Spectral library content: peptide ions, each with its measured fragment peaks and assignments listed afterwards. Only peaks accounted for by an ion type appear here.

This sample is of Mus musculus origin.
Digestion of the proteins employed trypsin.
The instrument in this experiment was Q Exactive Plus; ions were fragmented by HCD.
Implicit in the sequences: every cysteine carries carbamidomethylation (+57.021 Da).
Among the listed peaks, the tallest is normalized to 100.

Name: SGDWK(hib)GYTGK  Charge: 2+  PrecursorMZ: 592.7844
(117.066 m/z, 17) <a2>
(129.102 m/z, 25) <y1-H2O>
(130.086 m/z, 11) <y1-NH3>
(136.076 m/z, 9) <Imm-Y>
(145.061 m/z, 33) <b2>
(147.113 m/z, 20) <y1>
(159.076 m/z, 4) <internal TG>
(159.092 m/z, 93) <Imm-W>
(186.125 m/z, 7) <y2-H2O>
(193.097 m/z, 8) <internal GY-CO>
(204.135 m/z, 53) <y2>
(221.090 m/z, 6) <internal GY>
(260.088 m/z, 28) <b3>
(272.162 m/z, 10) <internal K(hib)G>
(274.119 m/z, 18) <internal DW-CO>
(287.172 m/z, 5) <y3-H2O>
(302.115 m/z, 5) <internal DW>
(305.182 m/z, 55) <y3>
(322.142 m/z, 7) <b5-NH3(2+)>
(401.220 m/z, 7) <internal WK(hib)>
(418.172 m/z, 10) <a4>
(435.224 m/z, 10) <internal K(hib)GY>
(446.168 m/z, 7) <b4>
(454.734 m/z, 7) <y7-NH3(2+)>
(458.241 m/z, 4) <internal WK(hib)G>
(463.244 m/z, 5) <y7(2+)>
(468.246 m/z, 17) <y4>
(507.257 m/z, 9) <y5-H2O>
(525.268 m/z, 100) <y5>
(536.275 m/z, 5) <internal K(hib)GYT>
(721.391 m/z, 14) <y6-H2O>
(739.400 m/z, 61) <y6>
(925.482 m/z, 18) <y7>
(1040.509 m/z, 10) <y8>
(1097.525 m/z, 5) <y9>
Confidence in the match: 0.90

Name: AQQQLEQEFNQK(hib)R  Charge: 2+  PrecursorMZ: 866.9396
(101.071 m/z, 26) <Imm-Q>
(175.120 m/z, 27) <y1>
(183.077 m/z, 20) <b2-NH3>
(200.104 m/z, 53) <b2>
(240.098 m/z, 35) <internal EQ-H2O>
(243.135 m/z, 6) <internal LE>
(257.125 m/z, 39) <internal QQ>
(258.110 m/z, 6) <internal EQ>
(311.136 m/z, 11) <b3-NH3>
(328.162 m/z, 21) <b3>
(370.211 m/z, 4) <internal QQL>
(372.225 m/z, 7) <y2-NH3>
(389.251 m/z, 19) <y2>
(439.196 m/z, 7) <b4-NH3>
(456.222 m/z, 11) <b4>
(517.311 m/z, 15) <y3>
(569.305 m/z, 5) <b5>
(614.329 m/z, 5) <y4-NH3>
(631.357 m/z, 29) <y4>
(694.848 m/z, 4) <y10-NH3(2+)>
(698.360 m/z, 4) <b6>
(758.386 m/z, 14) <y11-H2O(2+)>
(761.396 m/z, 4) <y5-NH3>
(778.424 m/z, 42) <y5>
(889.442 m/z, 8) <y6-H2O>
(907.469 m/z, 41) <y6>
(1017.507 m/z, 6) <y7-H2O>
(1018.499 m/z, 22) <y7-NH3>
(1035.523 m/z, 68) <y7>
(1146.550 m/z, 14) <y8-H2O>
(1147.550 m/z, 15) <y8-NH3>
(1164.571 m/z, 100) <y8>
(1260.620 m/z, 6) <y9-NH3>
(1277.657 m/z, 67) <y9>
(1387.713 m/z, 5) <y10-H2O>
(1388.706 m/z, 15) <y10-NH3>
(1405.702 m/z, 29) <y10>
(1516.744 m/z, 11) <y11-NH3>
(1533.784 m/z, 14) <y11>
Confidence in the match: 0.90

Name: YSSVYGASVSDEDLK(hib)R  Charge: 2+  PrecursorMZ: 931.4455
(136.076 m/z, 78) <Imm-Y>
(159.113 m/z, 19) <internal SV-CO>
(175.120 m/z, 31) <y1>
(187.108 m/z, 5) <internal SV>
(221.093 m/z, 12) <internal YG>
(223.109 m/z, 13) <a2>
(233.093 m/z, 27) <b2-H2O>
(235.145 m/z, 6) <internal VY-CO>
(251.104 m/z, 22) <b2>
(256.130 m/z, 18) <internal SSV-H2O>
(263.141 m/z, 5) <internal VY>
(274.140 m/z, 6) <internal SSV>
(292.129 m/z, 7) <internal YGA>
(320.125 m/z, 79) <b3-H2O>
(338.136 m/z, 10) <b3>
(372.224 m/z, 7) <y2-NH3>
(389.251 m/z, 7) <y2>
(409.208 m/z, 11) <a4>
(419.195 m/z, 16) <b4-H2O>
(437.204 m/z, 5) <b4>
(447.135 m/z, 6) <internal SDED>
(502.335 m/z, 35) <y3>
(617.367 m/z, 14) <y4>
(746.410 m/z, 43) <y5>
(861.436 m/z, 15) <y6>
(948.467 m/z, 79) <y7>
(1047.542 m/z, 30) <y8>
(1134.566 m/z, 71) <y9>
(1205.606 m/z, 39) <y10>
(1244.625 m/z, 8) <y11-H2O>
(1245.601 m/z, 6) <y11-NH3>
(1262.627 m/z, 100) <y11>
(1425.691 m/z, 87) <y12>
Confidence in the match: 0.90

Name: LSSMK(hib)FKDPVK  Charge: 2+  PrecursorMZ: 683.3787
(104.053 m/z, 7) <Imm-M>
(120.081 m/z, 5) <Imm-F>
(129.103 m/z, 28) <y1-H2O>
(130.087 m/z, 32) <y1-NH3>
(147.113 m/z, 66) <y1>
(169.134 m/z, 30) <internal PV-CO>
(173.129 m/z, 25) <a2>
(183.114 m/z, 12) <b2-H2O>
(197.129 m/z, 20) <internal PV>
(201.124 m/z, 15) <b2>
(244.130 m/z, 4) <internal KD>
(246.182 m/z, 15) <y2>
(270.146 m/z, 30) <b3-H2O>
(276.171 m/z, 8) <internal FK>
(288.157 m/z, 9) <b3>
(334.214 m/z, 8) <internal K(hib)F-CO>
(343.235 m/z, 100) <y3>
(346.181 m/z, 9) <internal MK(hib)>
(362.209 m/z, 5) <internal K(hib)F>
(391.199 m/z, 9) <internal FKD>
(415.202 m/z, 5) <internal SMK(hib)-H2O>
(419.195 m/z, 4) <b4>
(433.213 m/z, 15) <internal SMK(hib)>
(440.253 m/z, 8) <y4-H2O>
(458.263 m/z, 20) <y4>
(474.282 m/z, 6) <y7(2+)>
(520.245 m/z, 10) <internal SSMK(hib)>
(539.803 m/z, 5) <y8(2+)>
(583.320 m/z, 8) <y9(2+)>
(586.361 m/z, 13) <y5>
(605.333 m/z, 26) <a5>
(615.315 m/z, 5) <b5-H2O>
(626.839 m/z, 9) <y10(2+)>
(633.331 m/z, 6) <b5>
(733.427 m/z, 43) <y6>
(947.561 m/z, 34) <y7>
(1005.512 m/z, 9) <b8-H2O>
(1023.524 m/z, 27) <b8>
(1078.603 m/z, 14) <y8>
(1165.637 m/z, 18) <y9>
(1252.663 m/z, 13) <y10>
Confidence in the match: 0.90

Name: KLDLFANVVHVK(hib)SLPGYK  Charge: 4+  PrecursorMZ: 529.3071
(110.072 m/z, 19) <Imm-H>
(120.081 m/z, 100) <Imm-F>
(129.103 m/z, 18) <y1-H2O>
(130.087 m/z, 8) <y1-NH3>
(136.076 m/z, 15) <Imm-Y>
(147.113 m/z, 13) <y1>
(155.082 m/z, 9) <internal PG>
(186.088 m/z, 10) <internal AN>
(186.124 m/z, 10) <internal NV-CO>
(209.140 m/z, 7) <internal VH-CO>
(214.119 m/z, 8) <internal NV>
(214.193 m/z, 4) <a2>
(232.629 m/z, 9) <y4(2+)>
(237.135 m/z, 18) <internal VH>
(285.156 m/z, 5) <internal ANV>
(310.177 m/z, 10) <y2>
(318.146 m/z, 7) <internal PGY>
(336.204 m/z, 11) <internal VVH>
(339.203 m/z, 11) <b3-H2O>
(357.214 m/z, 12) <b3>
(367.198 m/z, 11) <y3>
(376.187 m/z, 3) <internal DLF>
(442.304 m/z, 15) <a4>
(446.239 m/z, 3) <y4-H2O>
(450.248 m/z, 5) <internal NVVH>
(451.263 m/z, 3) <b8(2+)>
(452.293 m/z, 4) <b4-H2O>
(453.275 m/z, 4) <b4-NH3>
(464.251 m/z, 65) <y4>
(470.298 m/z, 37) <b4>
(557.818 m/z, 25) <y9(2+)>
(569.328 m/z, 3) <b10(2+)>
(577.335 m/z, 4) <y5>
(589.373 m/z, 10) <a5>
(607.353 m/z, 13) <y10(2+)>
(617.369 m/z, 23) <b5>
(656.887 m/z, 7) <y11(2+)>
(664.369 m/z, 10) <y6>
(688.405 m/z, 8) <b6>
(705.395 m/z, 4) <y12-NH3(2+)>
(713.909 m/z, 11) <y12(2+)>
(714.410 m/z, 11) <y12(2+) 13C>
(740.914 m/z, 6) <y13-NH3(2+)>
(749.428 m/z, 10) <y13(2+)>
(802.449 m/z, 5) <b7>
(878.501 m/z, 16) <y7>
(977.570 m/z, 18) <y8>
(1114.629 m/z, 12) <y9>
(1213.702 m/z, 3) <y10>
Confidence in the match: 0.90